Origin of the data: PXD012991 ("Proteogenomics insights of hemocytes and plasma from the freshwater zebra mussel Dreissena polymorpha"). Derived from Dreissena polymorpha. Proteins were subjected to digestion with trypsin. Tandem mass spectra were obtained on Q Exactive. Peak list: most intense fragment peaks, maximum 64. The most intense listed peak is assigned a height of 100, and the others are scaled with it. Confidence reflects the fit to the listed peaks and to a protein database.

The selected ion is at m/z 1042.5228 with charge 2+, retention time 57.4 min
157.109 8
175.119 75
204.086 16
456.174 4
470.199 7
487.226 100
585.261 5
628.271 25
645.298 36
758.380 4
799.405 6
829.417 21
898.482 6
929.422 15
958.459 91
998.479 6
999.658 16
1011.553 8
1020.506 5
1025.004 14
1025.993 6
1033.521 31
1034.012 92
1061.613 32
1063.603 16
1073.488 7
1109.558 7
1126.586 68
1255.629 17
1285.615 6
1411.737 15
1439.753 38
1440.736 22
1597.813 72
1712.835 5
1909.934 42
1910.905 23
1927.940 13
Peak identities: 175.119 (y1), 645.298 (y6), 758.380 (y7), 829.417 (y8), 958.459 (y9), 1073.488 (y10), 1597.813 (y15), 1712.835 (y16), 1927.940 (y18), 487.226 (b4), 799.405 (b7), 898.482 (b8), 1011.553 (b9), 1126.586 (b10), 1255.629 (b11), 1439.753 (b13), 1909.934 (b18), 157.109 (y1-H2O), 628.271 (y6-NH3), 1910.905 (y18-NH3), 470.199 (b4-NH3), 1109.558 (b10-NH3), 1033.521 (precursor-H2O++), 1034.012 (precursor-NH3++)
Top candidate: RQSDAQIVIDEALPGSNDR (prob. 0.99)
Bonds covered: 11 of 18
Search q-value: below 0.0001
Observed mass: 2083.031 Da
Stretches of unproven order: Q2-S3, A5-I7, P14-D18